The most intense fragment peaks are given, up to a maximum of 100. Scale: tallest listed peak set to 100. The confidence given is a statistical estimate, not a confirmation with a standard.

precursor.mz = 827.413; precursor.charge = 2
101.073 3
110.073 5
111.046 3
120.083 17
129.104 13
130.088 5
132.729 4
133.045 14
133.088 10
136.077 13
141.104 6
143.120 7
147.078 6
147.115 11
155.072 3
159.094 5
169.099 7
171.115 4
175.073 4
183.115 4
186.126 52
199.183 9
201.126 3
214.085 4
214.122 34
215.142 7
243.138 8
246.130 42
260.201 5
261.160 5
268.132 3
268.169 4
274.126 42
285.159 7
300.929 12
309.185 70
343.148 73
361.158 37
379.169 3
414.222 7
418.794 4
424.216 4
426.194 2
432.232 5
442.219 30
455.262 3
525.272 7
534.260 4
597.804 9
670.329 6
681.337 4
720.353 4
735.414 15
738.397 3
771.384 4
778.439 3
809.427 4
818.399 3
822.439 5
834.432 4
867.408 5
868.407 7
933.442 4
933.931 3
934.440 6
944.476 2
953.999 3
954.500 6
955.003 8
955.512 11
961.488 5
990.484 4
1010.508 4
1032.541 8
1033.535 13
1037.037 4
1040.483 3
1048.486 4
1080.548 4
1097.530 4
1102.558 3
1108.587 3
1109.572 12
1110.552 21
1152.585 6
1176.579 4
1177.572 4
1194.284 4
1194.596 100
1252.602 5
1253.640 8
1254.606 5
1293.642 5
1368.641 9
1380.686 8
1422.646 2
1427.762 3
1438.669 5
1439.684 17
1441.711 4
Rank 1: C[Carbamidomethyl]LSVPSGMSPITYNK
ID confidence: good
Alternatives: nothing close
Chemical formula: C71H116N18O23S2 | Monoisotopic mass: 1652.7902 Da | Share of listed intensity explained: 46% | Observed mass: 1652.811 Da | Order not fixed by the main ion series: C1-L2, G7-M8, P10-I11
Ions assigned: 129.104 is y_1-H2O, 130.088 is y_1-NH3, 133.045 is a_1, 136.077 is imm(Y), 147.115 is y_1, 183.115 is int(LS-H2O), 201.126 is int(LS), 215.142 is int(IT), 246.130 is a_2, 261.160 is y_2, 274.126 is b_2, 343.148 is b_3-H2O, 361.158 is b_3, 424.216 is y_3, 442.219 is b_4-H2O, 525.272 is y_4, 597.804 is y_11++, 735.414 is y_6, 738.397 is y_14-H2O++, 818.399 is precursor-H2O++, 822.439 is y_7, 1010.508 is y_9, 1097.530 is y_10, 1176.579 is y_11-H2O, 1177.572 is y_11-NH3, 1194.596 is y_11, 1293.642 is y_12, 1380.686 is y_13

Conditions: Recorded for this sample: material: bacterial cells; medium: meat simulation medium; time: exponential growth phase. Proteolysis was carried out with trypsin. Measured on Q Exactive HF-X (HCD).